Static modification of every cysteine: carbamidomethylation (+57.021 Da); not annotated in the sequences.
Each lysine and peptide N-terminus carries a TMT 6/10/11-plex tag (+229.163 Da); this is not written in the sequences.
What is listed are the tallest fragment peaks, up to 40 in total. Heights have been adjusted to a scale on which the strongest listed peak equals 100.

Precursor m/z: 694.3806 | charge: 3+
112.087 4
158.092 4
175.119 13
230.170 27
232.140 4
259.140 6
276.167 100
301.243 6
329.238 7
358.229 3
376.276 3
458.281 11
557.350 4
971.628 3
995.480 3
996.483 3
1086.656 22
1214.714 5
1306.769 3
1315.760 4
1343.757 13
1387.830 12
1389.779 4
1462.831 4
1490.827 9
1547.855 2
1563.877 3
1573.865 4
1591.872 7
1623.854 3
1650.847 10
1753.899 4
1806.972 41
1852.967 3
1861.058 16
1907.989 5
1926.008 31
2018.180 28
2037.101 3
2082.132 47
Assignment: VEVGKDQEFTVDTR (confidence 0.99)
Formula: C85[13C]8H151N21[15N]2O30
Calculated monoisotopic mass: 2080.1206 Da
Precursor error: -0.3 ppm
Explained intensity: 55%
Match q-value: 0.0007
Species: Homo sapiens
Measured neutral mass: 2080.120 Da
Peak identities:
276.167	y2
230.170	tag ion
1086.656	b6
175.119	y1
1343.757	b8
458.281	b2
1490.827	b9
1591.872	b10
329.238	b1
301.243	a1
259.140	y2-NH3
1214.714	b7
158.092	y1-NH3
1315.760	a8
1573.865	b10-H2O
557.350	b3
1462.831	a9
112.087	R-NH3 immonium
1623.854	y12
996.483	y8 M+1
971.628	b5
1563.877	a10
995.480	y8

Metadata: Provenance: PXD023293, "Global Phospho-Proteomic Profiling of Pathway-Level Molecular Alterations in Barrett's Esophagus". In terms of species, the sample is from Homo sapiens. The sample: material: esophageal biopsy; multiplexed: Barrett's esophagus, paired adjacent normal and non-Barrett's control biopsies. Protease used: trypsin. The data come from Q Exactive HF-X. Peaks come from MaxQuant's processed lists, in which most multiply charged fragments are given as 1+.